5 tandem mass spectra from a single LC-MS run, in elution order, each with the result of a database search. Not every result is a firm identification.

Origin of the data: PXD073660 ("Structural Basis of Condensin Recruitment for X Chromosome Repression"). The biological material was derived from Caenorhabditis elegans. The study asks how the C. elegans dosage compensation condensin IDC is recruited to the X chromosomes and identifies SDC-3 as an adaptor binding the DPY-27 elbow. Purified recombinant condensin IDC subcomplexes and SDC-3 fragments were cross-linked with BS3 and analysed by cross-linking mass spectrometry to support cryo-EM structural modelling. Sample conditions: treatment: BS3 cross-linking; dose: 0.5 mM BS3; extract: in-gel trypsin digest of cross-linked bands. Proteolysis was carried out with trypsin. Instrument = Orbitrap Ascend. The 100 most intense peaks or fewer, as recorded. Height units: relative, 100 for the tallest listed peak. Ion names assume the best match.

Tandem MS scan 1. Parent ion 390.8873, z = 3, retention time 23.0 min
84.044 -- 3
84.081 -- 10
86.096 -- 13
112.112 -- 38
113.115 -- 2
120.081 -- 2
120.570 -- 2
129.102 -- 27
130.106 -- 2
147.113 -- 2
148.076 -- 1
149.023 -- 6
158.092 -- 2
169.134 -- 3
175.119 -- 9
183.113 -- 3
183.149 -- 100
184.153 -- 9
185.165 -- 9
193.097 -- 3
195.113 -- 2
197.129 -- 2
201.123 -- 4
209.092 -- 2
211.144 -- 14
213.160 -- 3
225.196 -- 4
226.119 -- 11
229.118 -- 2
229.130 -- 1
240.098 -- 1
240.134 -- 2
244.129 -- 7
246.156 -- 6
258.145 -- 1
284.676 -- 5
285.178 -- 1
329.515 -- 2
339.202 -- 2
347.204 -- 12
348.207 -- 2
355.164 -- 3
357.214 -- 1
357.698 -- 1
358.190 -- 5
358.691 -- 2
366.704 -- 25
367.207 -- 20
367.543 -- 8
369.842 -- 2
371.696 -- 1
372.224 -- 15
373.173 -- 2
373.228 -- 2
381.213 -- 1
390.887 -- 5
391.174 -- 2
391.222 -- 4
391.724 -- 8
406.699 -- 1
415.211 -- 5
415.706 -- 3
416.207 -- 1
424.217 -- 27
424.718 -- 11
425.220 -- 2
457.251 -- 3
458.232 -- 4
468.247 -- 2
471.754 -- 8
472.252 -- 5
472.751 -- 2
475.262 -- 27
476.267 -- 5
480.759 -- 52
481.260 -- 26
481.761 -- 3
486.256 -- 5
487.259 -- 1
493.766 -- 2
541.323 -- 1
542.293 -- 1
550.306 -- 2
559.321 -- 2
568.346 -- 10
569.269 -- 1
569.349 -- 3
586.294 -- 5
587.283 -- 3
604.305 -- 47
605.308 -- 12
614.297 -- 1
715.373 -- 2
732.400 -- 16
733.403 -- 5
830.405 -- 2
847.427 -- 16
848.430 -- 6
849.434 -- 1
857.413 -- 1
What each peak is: immonium E-H2O = 84.04 | immonium K-NH3 = 84.08 | immonium L/I = 86.10 | y1-NH3 = 158.09 | y1 = 175.12 | a2 = 183.15 | a2 M+1 = 184.15 | internal-LD-CO = 201.12 | b2 = 211.14 | internal-LD = 229.12 | y2-NH3 = 229.13 | internal-KE-H2O = 240.13 | internal-DK = 244.13 | y2 = 246.16 | internal-KE = 258.15 | y3 = 347.20 | y3 M+1 = 348.21 | internal-DKE-H2O = 355.16 | internal-LDK = 357.21 | y6-H2O(2+) = 357.70 | y6-NH3(2+) = 358.19 | y6-NH3(2+) M+1 = 358.69 | y6(2+) = 366.70 | y6(2+) M+1 = 367.21 | internal-DKE = 373.17 | prec(3+) = 390.89 | prec(3+) M+1 = 391.22 | y7-H2O(2+) = 415.21 | y7-NH3(2+) = 415.71 | y7-NH3(2+) M+1 = 416.21 | y7(2+) = 424.22 | y7(2+) M+1 = 424.72 | y7(2+) M+2 = 425.22 | y4-H2O = 457.25 | y4-NH3 = 458.23 | y8-H2O(2+) = 471.75 | y8-H2O(2+) M+1 = 472.25 | y8-H2O(2+) M+2 = 472.75 | y4 = 475.26 | y4 M+1 = 476.27 | y8(2+) = 480.76 | y8(2+) M+1 = 481.26 | y8(2+) M+2 = 481.76 | internal-LDKE = 486.26 | internal-LDKE M+1 = 487.26 | y5-H2O = 586.29 | y5-NH3 = 587.28 | y5 = 604.31 | y5 M+1 = 605.31 | y6-NH3 = 715.37 | y6 = 732.40 | y6 M+1 = 733.40 | y7-NH3 = 830.41 | y7 = 847.43 | y7 M+1 = 848.43 | y7 M+2 = 849.43
Potential peptides: {"(+26.02)-ALLDKEQTAR": "80%"}

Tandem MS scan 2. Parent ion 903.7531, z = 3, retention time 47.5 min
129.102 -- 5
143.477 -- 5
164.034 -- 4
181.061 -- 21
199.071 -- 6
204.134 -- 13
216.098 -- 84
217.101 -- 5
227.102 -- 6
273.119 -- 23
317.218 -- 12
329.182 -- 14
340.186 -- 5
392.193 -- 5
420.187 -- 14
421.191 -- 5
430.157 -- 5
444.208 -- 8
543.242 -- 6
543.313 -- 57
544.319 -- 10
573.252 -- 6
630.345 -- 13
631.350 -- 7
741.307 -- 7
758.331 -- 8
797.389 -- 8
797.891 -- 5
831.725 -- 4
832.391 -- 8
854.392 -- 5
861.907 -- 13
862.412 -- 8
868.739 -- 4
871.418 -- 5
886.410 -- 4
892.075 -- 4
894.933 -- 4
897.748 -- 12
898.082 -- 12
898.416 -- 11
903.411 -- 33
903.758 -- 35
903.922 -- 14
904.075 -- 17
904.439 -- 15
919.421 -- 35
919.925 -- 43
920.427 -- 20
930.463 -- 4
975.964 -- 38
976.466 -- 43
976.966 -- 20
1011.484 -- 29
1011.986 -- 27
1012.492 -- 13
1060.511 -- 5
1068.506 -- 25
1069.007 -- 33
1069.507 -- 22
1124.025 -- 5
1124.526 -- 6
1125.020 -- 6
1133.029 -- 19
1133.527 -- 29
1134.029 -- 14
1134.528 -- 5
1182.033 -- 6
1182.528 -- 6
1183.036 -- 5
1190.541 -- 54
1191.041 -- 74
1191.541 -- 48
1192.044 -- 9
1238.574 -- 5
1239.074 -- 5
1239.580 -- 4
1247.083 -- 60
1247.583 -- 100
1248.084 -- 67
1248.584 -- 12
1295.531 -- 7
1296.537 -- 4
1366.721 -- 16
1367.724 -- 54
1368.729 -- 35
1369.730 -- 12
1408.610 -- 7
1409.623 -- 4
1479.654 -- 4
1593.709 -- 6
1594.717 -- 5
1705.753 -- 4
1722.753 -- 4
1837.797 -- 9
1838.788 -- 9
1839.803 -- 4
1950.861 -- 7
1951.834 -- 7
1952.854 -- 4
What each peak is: y1-H2O = 129.10 | b2-NH3 = 199.07 | y2 = 204.13 | b2 = 216.10 | b2 M+1 = 217.10 | y3 = 317.22 | b3 = 329.18 | internal-PEI = 340.19 | internal-DENA = 430.16 | b4 = 444.21 | y5 = 543.31 | y5 M+1 = 544.32 | b5 = 573.25 | b7-NH3 = 741.31 | b7 = 758.33 | b8-NH3 = 854.39 | b8 = 871.42 | prec-H2O(3+) = 897.75 | prec-H2O(3+) M+1 = 898.08 | prec-H2O(3+) M+2 = 898.42 | y19(2+) = 1133.53 | y19(2+) M+1 = 1134.03 | y19(2+) M+2 = 1134.53 | y20-H2O(2+) = 1182.03 | y20-H2O(2+) M+1 = 1182.53 | y20-H2O(2+) M+2 = 1183.04 | y21-H2O(2+) = 1238.57 | y21-H2O(2+) M+1 = 1239.07 | y21-H2O(2+) M+2 = 1239.58
Potential peptides: {"SQLDENAIDEQES(+27.99)YRNM(+15.99)VPEIGK": "80%"}

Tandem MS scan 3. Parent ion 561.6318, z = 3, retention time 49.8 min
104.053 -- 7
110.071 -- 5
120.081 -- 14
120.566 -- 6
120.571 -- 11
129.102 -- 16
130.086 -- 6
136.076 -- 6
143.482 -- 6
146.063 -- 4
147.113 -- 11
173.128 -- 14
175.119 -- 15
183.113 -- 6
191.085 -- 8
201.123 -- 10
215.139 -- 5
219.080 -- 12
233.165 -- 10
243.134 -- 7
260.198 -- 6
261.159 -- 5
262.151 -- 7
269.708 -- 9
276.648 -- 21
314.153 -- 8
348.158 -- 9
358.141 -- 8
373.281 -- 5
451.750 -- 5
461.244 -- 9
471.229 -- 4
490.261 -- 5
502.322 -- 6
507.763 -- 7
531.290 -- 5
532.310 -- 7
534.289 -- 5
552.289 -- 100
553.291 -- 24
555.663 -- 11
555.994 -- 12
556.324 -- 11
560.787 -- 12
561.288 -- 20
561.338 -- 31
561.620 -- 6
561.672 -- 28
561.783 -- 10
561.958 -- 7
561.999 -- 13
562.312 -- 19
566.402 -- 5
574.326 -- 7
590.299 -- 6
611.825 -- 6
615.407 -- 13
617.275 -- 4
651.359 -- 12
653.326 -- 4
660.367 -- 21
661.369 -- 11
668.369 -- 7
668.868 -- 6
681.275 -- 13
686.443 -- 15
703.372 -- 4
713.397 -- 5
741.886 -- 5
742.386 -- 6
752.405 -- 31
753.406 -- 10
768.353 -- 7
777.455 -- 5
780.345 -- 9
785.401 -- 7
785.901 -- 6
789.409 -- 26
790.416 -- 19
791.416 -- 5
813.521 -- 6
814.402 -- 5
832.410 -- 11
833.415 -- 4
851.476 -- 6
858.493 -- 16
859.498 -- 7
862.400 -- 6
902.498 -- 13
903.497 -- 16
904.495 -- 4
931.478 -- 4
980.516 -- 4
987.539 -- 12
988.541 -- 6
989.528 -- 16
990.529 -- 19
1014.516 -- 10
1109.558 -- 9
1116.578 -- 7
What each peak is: immonium M = 104.05 | immonium H = 110.07 | a2 = 173.13 | y1 = 175.12 | b2-H2O = 183.11 | b2 = 201.12 | y4(2+) = 276.65 | b3 = 348.16 | b4 = 461.24 | y4 = 552.29 | y4 M+1 = 553.29 | b5 = 574.33 | y10(2+) = 611.83 | y5 = 651.36 | y11(2+) = 668.37 | y11(2+) M+1 = 668.87 | b6 = 703.37 | y12(2+) = 741.89 | y12(2+) M+1 = 742.39 | y6 = 752.41 | y13-CH4SO(2+) = 753.41 | y13(2+) = 785.40 | y13(2+) M+1 = 785.90 | b7-H2O = 814.40 | b7 = 832.41 | b7 M+1 = 833.42 | y7 = 851.48 | b8 = 931.48 | y8 = 980.52 | b9-H2O = 1014.52 | y9 = 1109.56
Potential peptides: {"LSM(+15.99)IIEEVTVPE(+14.02)HR": "90%"}
Mods: oxidation on M3 and methylation on E12; Molecular formula: C73H123N19O24S; Source protein: Condensin complex subunit capg-1 (capg-1, G5EFJ4); Species: Caenorhabditis elegans

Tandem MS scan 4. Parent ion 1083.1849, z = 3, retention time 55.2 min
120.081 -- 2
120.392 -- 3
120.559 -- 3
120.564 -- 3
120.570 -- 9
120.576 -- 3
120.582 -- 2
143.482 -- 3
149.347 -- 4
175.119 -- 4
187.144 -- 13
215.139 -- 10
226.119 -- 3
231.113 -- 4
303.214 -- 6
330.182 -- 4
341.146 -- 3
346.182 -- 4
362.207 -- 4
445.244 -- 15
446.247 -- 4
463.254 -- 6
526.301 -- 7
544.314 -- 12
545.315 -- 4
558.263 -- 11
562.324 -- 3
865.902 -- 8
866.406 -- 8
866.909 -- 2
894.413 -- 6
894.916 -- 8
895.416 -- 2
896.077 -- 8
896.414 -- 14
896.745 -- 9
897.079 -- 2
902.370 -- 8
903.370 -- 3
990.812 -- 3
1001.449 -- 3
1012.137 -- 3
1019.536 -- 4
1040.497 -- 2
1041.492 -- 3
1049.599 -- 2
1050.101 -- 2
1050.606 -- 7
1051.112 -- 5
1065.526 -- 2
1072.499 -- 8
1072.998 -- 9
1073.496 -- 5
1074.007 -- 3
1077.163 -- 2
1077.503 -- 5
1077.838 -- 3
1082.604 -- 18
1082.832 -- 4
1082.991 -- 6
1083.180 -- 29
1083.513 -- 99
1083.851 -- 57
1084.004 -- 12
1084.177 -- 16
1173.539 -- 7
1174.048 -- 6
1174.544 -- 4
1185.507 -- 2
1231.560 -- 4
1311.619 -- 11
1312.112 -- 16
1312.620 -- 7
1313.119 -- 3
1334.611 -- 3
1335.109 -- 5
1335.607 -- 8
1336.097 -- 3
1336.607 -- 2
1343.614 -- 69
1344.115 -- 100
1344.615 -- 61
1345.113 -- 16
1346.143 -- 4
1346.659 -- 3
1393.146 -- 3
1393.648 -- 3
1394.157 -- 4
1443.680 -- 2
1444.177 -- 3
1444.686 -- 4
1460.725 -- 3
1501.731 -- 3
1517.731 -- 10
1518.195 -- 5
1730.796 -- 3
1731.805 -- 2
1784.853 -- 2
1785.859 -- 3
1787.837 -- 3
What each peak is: immonium F = 120.08 | y1 = 175.12 | a2 = 187.14 | b2 = 215.14 | internal-PQ = 226.12 | y2 = 303.21 | internal-PQD = 341.15 | b3 = 362.21 | b4-H2O = 445.24 | b4-H2O M+1 = 446.25 | b4 = 463.25 | b5-H2O = 544.31 | b5-H2O M+1 = 545.32 | b5 = 562.32 | y14(2+) = 865.90 | y14(2+) M+1 = 866.41 | y14(2+) M+2 = 866.91 | y7 = 902.37 | y7 M+1 = 903.37 | y8 = 1001.45 | y19-CH4SO(2+) = 1040.50 | y19(2+) = 1072.50 | y19(2+) M+1 = 1073.00 | y19(2+) M+2 = 1073.50 | prec(3+) = 1083.18 | prec(3+) M+1 = 1083.51 | prec(3+) M+2 = 1083.85 | prec(3+) M+3 = 1084.18 | y21(2+) = 1173.54 | y21(2+) M+1 = 1174.05 | y21(2+) M+2 = 1174.54 | y24-CH4SO(2+) = 1311.62 | y24-CH4SO(2+) M+1 = 1312.11 | y24-CH4SO(2+) M+2 = 1312.62 | y24-CH4SO(2+) M+3 = 1313.12 | y24-H2O(2+) = 1334.61 | y24-NH3(2+) = 1335.11 | y24-NH3(2+) M+1 = 1335.61 | y24-NH3(2+) M+2 = 1336.10 | y24-NH3(2+) M+3 = 1336.61 | y24(2+) = 1343.61 | y24(2+) M+1 = 1344.12 | y24(2+) M+2 = 1344.62 | y24(2+) M+3 = 1345.11 | y25(2+) = 1393.15 | y25(2+) M+1 = 1393.65 | y25(2+) M+2 = 1394.16 | y26(2+) = 1443.68 | y26(2+) M+1 = 1444.18 | y26(2+) M+2 = 1444.69 | y12 = 1501.73 | b15 = 1517.73 | y14 = 1730.80 | y14 M+1 = 1731.81
Potential peptides: {"TIFTVPQDTTPGATSNDLHHLVSVM(+15.99)C(+47.98)DKR": "85%"}
Mods: oxidation on M25 and trioxidation on C26; Molecular formula: C136H219N39O49S2; Source protein: Condensin complex subunit 1 (dpy-28, Q9U2M1); Species: Caenorhabditis elegans

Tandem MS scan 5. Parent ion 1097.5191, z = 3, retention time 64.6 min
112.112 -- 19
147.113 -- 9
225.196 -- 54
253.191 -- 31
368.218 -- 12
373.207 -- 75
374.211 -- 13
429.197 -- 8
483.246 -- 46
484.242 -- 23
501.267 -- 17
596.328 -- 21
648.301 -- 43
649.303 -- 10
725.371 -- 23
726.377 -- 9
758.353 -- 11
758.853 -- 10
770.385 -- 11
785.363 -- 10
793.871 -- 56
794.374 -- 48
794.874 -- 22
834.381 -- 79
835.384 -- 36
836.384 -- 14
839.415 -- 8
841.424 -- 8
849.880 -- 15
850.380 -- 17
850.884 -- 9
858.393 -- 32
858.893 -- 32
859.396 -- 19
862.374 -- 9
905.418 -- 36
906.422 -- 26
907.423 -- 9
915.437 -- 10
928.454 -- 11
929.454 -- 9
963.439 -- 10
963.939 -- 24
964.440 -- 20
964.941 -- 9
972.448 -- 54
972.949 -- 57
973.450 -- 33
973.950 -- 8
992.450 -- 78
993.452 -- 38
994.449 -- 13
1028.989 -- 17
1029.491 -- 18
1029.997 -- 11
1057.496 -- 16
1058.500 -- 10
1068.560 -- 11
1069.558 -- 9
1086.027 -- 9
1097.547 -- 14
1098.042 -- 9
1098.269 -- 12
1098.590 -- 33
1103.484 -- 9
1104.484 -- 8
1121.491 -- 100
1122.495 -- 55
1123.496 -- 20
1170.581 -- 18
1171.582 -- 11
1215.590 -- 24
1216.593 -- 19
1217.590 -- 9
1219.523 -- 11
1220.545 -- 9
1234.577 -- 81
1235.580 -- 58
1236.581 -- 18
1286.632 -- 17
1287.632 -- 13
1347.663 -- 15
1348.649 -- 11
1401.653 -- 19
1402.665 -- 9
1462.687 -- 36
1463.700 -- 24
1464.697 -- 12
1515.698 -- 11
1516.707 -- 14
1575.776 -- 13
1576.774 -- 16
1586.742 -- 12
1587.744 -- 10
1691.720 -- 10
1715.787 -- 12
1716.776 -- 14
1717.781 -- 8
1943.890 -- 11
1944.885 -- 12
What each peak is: no assignments
Potential peptides: unassigned